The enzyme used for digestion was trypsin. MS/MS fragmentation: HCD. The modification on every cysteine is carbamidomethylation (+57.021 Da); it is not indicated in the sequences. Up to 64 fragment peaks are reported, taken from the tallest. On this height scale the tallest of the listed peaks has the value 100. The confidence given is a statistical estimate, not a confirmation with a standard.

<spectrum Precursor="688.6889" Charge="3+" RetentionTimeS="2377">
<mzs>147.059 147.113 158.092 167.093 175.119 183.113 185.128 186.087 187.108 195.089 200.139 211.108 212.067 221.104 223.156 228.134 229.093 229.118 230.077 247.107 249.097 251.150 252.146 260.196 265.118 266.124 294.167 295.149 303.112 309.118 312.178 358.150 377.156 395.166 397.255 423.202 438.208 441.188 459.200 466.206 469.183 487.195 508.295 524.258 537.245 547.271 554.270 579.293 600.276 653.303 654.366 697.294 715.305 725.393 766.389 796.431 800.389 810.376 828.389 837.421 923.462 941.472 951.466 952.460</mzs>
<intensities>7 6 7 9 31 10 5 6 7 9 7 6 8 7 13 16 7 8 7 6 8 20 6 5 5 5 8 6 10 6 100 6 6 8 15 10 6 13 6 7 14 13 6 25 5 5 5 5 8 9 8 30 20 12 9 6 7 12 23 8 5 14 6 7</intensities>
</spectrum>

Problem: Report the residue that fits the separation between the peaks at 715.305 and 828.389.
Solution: The gap is 113.084, which matches leucine or isoleucine (L/I), residue mass 113.084.

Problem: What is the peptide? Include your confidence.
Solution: EYGHIDILVNNAAEQHLK (very high)

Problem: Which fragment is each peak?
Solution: [(147.113, "y1"), (260.196, "y2"), (265.118, "a2"), (358.150, "int(YGH)"), (377.156, "int(EQH-18)"), (395.166, "int(EQH)"), (397.255, "y3"), (459.200, "a4"), (466.206, "int(AEQH)"), (469.183, "b4-18"), (487.195, "b4"), (600.276, "b5"), (697.294, "b6-18"), (715.305, "b6"), (725.393, "y6"), (796.431, "y7"), (800.389, "a7"), (810.376, "b7-18"), (828.389, "b7"), (923.462, "b8-18"), (941.472, "b8")]